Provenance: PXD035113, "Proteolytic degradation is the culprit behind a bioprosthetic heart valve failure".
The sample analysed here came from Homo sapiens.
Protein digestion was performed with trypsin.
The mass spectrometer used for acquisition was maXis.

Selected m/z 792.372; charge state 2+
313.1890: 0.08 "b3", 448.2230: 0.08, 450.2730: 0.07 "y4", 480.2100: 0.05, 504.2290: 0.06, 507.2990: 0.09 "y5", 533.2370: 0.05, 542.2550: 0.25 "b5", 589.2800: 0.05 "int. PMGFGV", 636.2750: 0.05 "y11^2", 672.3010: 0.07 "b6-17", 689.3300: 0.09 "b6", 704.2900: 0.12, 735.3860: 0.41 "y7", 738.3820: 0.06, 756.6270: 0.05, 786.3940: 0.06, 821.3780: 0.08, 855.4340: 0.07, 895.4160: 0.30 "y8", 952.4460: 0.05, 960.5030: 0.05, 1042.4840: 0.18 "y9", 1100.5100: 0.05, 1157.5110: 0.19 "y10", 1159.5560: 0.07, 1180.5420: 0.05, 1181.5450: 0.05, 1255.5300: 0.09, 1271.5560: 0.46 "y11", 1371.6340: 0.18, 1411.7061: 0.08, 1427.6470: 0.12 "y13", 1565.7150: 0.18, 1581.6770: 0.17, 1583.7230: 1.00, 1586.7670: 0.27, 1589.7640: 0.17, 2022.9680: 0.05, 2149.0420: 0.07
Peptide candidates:
1. (cam)-VGVNDFC(cam)PMGFGVK: medium, 70%
Measured neutral mass: 1582.729 Da